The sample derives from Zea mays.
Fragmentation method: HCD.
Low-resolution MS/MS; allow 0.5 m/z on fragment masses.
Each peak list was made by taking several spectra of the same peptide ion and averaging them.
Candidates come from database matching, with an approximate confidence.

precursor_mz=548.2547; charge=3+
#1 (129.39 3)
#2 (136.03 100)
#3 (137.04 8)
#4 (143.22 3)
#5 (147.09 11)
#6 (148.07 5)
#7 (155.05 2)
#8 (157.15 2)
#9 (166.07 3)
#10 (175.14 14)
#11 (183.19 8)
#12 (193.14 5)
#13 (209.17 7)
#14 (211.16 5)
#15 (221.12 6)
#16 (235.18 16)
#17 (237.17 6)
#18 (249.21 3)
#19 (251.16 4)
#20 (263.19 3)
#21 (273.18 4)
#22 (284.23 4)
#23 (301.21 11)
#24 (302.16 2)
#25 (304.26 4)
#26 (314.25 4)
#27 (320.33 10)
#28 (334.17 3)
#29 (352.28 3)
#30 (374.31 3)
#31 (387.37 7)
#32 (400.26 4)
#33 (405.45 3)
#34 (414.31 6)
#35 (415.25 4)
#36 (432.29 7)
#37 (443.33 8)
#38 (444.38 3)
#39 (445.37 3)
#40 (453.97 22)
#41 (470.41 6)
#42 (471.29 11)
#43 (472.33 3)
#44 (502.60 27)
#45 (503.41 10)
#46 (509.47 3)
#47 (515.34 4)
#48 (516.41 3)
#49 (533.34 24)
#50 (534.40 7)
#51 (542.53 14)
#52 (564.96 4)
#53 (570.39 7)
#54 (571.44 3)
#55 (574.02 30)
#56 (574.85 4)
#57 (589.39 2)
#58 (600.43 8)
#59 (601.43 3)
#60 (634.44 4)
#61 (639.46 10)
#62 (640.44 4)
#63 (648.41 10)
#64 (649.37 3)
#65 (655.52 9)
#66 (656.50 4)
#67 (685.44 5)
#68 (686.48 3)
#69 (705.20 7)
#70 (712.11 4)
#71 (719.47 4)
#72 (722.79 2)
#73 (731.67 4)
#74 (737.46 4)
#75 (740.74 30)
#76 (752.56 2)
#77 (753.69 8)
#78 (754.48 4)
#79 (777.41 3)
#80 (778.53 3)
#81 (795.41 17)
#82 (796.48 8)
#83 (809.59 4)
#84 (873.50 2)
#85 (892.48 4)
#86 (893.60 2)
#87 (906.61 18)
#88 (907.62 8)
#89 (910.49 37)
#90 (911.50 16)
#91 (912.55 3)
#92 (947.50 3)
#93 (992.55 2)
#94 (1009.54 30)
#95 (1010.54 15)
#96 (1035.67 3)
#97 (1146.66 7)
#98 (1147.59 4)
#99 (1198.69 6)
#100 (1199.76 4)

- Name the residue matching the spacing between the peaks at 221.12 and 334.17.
  It works out to 113.05, which fits leucine or isoleucine (L/I) (residue mass 113.08).

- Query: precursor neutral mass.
  That works out to 1641.742 Da: (m/z − 1.00728) × 3.

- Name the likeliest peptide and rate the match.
    YGLYHVDFDTQER (very strong, 99%)

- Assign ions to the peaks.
  136.03 Imm-Y
910.49 y(7)
740.74 y(12)(2+)
574.02 y(9)(2+)
1009.54 y(8)
533.34 y(4)
795.41 y(6)
911.50 y(7) M+1
1010.54 y(8) M+1
542.53 parent-H2O(3+)
175.14 y(1)
648.41 y(5)
655.52 y(10)(2+)
796.48 y(6) M+1
1146.66 y(9)
432.29 y(3)
534.40 y(4) M+1
414.31 y(3)-H2O
221.12 b(2)
193.14 a(2)
304.26 y(2)
634.44 b(5)
1147.59 y(9) M+1
515.34 y(4)-H2O
649.37 y(5) M+1
334.17 b(3)
157.15 y(1)-H2O

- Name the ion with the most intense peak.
  Assignment for m/z 136.03: Imm-Y, i.e. the immonium ion of tyrosine.

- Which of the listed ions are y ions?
  y1, y2, y3, y4, y5, y6, y7, y8, y9, y10 and y12.

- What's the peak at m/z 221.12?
  The m/z 221.12 peak is b(2), meaning the first 2 residues (YG), charge 1+.

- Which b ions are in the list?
  b2, b3 and b5.